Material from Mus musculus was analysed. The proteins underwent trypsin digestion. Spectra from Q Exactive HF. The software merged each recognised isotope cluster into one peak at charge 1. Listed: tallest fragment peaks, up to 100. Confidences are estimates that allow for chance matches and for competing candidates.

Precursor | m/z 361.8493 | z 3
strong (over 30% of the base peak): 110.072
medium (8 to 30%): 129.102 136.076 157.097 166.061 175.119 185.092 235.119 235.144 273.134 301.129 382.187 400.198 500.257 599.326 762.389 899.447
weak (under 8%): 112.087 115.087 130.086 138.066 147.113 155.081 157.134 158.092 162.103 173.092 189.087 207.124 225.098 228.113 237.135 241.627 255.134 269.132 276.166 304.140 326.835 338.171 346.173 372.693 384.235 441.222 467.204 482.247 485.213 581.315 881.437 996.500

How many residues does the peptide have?
9 residues long.

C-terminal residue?
Arginine, i.e. R.

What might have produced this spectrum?
1. SPHYVHSTR [99%]

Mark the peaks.
imm H	110.072
y4	500.257
y6	762.389
int HY	301.129
y7	899.447
a2	157.097
y5	599.326
int PH	235.119
y1	175.119
b2	185.092
int HY-CO	273.134
imm Y	136.076
int HYV	400.198
y8	996.500
b3-H2O	304.140
y2	276.166
y7-H2O	881.437
int PH-CO	207.124
y1-NH3	158.092
y4-H2O(2+)	241.627
int ST	189.087
y4-H2O	482.247
imm R-NH3	112.087
int HS	225.098
y3-NH3	346.173
b4	485.213
y5-H2O	581.315
b4-H2O	467.204
int VH	237.135
y6-H2O(2+)	372.693
y7-H2O(2+)	441.222

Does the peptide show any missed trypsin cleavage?
There are none.

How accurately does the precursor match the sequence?
The calculated m/z comes out at 361.8492, for an error of +0.3 ppm.

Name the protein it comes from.
FERM domain-containing protein 4A (Frmd4a, Q8BIE6), residues 666 to 674.

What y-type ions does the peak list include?
y1, y2, y4, y5, y6, y7 and y8.